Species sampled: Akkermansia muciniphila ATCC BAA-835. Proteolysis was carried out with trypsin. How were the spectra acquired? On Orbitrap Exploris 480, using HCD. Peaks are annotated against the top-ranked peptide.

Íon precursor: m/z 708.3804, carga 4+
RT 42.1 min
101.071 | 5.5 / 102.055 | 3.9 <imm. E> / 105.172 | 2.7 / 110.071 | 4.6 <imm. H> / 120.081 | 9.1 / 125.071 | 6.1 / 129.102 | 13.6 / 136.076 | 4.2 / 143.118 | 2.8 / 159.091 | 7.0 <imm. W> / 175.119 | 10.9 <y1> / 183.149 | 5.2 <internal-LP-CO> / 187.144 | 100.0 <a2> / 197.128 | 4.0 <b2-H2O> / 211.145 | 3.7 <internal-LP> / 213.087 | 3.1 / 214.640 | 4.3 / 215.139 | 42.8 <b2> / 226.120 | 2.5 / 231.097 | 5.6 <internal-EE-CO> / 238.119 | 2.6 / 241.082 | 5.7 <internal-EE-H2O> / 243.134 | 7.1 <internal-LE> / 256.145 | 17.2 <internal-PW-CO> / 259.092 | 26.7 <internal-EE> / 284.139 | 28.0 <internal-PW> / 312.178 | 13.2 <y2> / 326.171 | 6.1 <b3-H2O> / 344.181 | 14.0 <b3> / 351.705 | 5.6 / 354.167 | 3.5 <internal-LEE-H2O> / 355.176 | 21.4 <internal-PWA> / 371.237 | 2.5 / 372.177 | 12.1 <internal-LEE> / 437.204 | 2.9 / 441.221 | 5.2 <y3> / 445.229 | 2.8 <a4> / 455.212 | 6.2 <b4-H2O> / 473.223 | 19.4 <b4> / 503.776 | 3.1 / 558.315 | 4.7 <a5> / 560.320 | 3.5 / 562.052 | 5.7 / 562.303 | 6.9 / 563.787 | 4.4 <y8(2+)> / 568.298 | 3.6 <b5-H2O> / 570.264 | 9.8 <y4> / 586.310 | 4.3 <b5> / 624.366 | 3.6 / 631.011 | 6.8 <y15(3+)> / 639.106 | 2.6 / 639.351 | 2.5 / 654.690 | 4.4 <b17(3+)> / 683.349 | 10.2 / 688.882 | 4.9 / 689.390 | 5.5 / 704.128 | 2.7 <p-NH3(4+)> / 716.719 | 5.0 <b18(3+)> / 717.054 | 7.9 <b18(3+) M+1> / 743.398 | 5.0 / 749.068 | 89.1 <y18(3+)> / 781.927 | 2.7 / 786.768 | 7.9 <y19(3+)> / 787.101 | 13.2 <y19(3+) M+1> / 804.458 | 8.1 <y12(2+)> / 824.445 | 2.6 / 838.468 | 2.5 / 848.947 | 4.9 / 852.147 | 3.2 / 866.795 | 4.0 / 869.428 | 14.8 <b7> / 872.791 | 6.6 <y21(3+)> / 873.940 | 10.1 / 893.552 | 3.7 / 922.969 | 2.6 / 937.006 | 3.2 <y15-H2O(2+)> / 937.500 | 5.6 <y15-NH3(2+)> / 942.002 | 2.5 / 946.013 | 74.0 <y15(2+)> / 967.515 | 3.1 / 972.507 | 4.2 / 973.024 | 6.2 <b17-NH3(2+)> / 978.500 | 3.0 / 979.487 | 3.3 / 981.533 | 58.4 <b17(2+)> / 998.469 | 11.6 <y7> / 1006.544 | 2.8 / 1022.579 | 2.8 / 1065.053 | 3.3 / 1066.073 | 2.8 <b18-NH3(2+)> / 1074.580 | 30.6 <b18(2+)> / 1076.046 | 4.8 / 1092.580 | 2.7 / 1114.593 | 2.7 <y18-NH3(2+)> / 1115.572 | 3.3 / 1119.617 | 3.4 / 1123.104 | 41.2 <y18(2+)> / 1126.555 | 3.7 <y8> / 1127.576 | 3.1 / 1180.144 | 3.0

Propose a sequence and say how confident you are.
TLEELPWAPADRLVLKEWLEEHR
P(correct): 99%

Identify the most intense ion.
m/z 187.144 = a2; the first 2 residues (TL), charge 1+, minus CO.

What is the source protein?
8-oxo-dGTP diphosphatase (Amuc_0100, B2ULQ1), residues 113 to 135.

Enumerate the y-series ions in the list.
y1, y2, y3, y4, y7, y8, y12, y15, y18, y19 and y21.